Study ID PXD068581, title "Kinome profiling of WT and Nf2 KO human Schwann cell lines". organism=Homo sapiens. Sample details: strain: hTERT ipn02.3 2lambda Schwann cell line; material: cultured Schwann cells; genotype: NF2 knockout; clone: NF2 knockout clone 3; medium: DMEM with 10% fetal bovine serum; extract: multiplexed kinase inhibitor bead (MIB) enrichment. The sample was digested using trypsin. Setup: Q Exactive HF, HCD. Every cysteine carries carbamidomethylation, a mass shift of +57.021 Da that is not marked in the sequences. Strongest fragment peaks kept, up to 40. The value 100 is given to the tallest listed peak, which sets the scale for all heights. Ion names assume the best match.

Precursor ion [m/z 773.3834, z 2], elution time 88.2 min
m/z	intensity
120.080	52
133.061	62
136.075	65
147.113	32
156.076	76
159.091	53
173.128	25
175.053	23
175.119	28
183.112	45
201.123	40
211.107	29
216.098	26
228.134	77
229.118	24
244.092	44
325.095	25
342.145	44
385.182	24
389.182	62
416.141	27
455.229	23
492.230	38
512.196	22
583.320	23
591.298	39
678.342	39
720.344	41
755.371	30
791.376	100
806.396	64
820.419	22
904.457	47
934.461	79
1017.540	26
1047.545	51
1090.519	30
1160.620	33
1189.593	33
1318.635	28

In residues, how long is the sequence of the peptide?
14 residues in total.

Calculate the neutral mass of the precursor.
1544.752 Da [(m/z − 1.00728) × 2].

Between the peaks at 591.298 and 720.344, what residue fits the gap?
Between the peaks lies a gap of 129.046, matching glutamate (E), for which the residue mass is 129.043.

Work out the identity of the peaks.
147.113 → y1 +K
492.230 → y4 +ETD
591.298 → y5 +V
720.344 → y6 +E
791.376 → y7 +A
904.457 → y8 +I
1017.540 → y9 +L
1189.593 → y11 +GD
1318.635 → y12 +E
228.134 → b2 +IN
211.107 → b2-17
512.196 → b5-17
416.141 → int(NEGD)

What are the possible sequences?
INEGDLIAEVETDK (prob. 0.99)